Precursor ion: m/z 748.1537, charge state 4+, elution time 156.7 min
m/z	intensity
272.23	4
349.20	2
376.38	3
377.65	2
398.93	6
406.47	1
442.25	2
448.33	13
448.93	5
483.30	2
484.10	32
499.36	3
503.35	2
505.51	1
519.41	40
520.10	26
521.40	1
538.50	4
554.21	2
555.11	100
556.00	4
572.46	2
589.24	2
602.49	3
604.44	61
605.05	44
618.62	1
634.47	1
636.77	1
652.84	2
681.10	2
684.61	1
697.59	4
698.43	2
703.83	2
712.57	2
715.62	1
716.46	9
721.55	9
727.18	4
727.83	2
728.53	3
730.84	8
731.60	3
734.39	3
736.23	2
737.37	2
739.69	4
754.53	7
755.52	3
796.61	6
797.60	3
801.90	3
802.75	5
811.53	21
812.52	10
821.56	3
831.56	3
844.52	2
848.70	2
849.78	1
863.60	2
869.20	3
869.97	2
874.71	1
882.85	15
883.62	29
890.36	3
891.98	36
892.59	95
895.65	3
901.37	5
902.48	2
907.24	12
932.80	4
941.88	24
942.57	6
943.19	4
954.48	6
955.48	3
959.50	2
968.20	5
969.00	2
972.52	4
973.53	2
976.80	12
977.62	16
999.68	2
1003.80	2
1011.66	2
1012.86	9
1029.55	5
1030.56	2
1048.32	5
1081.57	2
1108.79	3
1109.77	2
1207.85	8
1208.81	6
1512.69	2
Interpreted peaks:
m/z 272.23: y_2 +PR
m/z 499.36: y_5 +GGL
m/z 754.53: y_8 +PGT
m/z 811.53: y_9 +G
m/z 891.98: y_22++
m/z 941.88: y_23++ +V
m/z 976.80: y_24++ +A
m/z 1012.86: y_25++ +A
m/z 1048.32: y_26++ +A
m/z 697.59: b_5
m/z 796.61: b_6 +V
m/z 895.65: b_7 +V
m/z 448.33: b_7++
m/z 484.10: b_8++ +A
m/z 519.41: b_9++ +A
m/z 1108.79: b_10 +A
m/z 555.11: b_10++
m/z 1207.85: b_11 +V
m/z 604.44: b_11++
m/z 831.56: b_17-H2O++
m/z 698.43: b_5 isotope
m/z 755.52: y_8 isotope
m/z 797.60: b_6 isotope
m/z 812.52: y_9 isotope
m/z 1109.77: b_10 isotope
m/z 1208.81: b_11 isotope
Call: (+229.16)-PVEAAVVAAAVPSSGSGVGGGGTAGPGTGGLPR
Confidence: 0.99
Modifications: a TMT 6/10/11-plex tag on the N-terminus
Calculated monoisotopic mass: 2988.5832 Da
Precursor error: +0.8 ppm
Share of listed intensity explained: 49%
Cleavages seen: 11 of 32
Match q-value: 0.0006
Protein: Mitochondrial import receptor subunit TOM70 (TOMM70, O94826)
Taxon: Homo sapiens

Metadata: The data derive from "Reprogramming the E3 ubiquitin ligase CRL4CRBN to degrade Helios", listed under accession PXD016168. The sample originates from Homo sapiens. Sample conditions: run type: fraction series; strain: Jurkat; material: cells; health: T-cell acute lymphoblastic leukemia cell line; time: 4 hours; tmt channels: vehicle (DMSO) x3, ALV1 1 µM, ALV2 1 µM; fraction: 20. Proteolysis: trypsin. Peptides were fragmented with CID and the spectra were recorded on Orbitrap Fusion Lumos. Fragment tolerance: 0.5 m/z.